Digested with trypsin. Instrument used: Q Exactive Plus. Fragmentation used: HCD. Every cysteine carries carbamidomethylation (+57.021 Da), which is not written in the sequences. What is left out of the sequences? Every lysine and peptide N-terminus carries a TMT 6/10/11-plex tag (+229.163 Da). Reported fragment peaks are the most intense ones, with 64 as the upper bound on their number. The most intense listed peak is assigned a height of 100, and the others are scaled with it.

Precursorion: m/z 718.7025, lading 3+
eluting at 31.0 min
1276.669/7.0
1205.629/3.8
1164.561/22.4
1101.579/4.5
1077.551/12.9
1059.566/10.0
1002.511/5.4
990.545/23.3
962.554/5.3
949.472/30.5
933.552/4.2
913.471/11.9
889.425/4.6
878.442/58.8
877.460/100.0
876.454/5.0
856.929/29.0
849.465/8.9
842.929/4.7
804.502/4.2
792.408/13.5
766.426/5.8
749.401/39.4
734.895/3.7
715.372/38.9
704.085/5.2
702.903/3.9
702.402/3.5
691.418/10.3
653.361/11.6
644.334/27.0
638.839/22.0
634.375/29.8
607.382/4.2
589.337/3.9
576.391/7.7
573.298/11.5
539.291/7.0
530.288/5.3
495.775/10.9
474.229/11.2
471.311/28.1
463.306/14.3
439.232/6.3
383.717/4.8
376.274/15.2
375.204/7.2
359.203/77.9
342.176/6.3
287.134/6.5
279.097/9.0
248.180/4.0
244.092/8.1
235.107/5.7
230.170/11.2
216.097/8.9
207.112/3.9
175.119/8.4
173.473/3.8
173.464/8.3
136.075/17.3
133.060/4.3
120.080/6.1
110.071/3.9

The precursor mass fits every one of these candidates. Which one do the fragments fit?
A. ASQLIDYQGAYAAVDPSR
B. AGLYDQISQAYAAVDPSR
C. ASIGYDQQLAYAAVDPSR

The answer is AGLYDQISQAYAAVDPSR, option B.

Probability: 99%
Explained peaks: 175.119 = y(1), 359.203 = y(3), 474.229 = y(4), 573.298 = y(5), 644.334 = y(6), 715.372 = y(7), 878.442 = y(8), 949.472 = y(9), 1164.561 = y(11), 471.311 = b(3), 634.375 = b(4), 749.401 = b(5), 877.460 = b(6), 990.545 = b(7), 1205.629 = b(9), 1276.669 = b(10), 342.176 = y(3)-NH3, 1059.566 = b(8)-H2O, 849.465 = a(6), 962.554 = a(7), 1077.551 = prec++, 207.112 = int AY-CO, 216.097 = int SQ, 235.107 = int AY, 244.092 = int DQ, 279.097 = int YD, 287.134 = int SQA, 136.075 = Y immonium, 230.170 = whole tag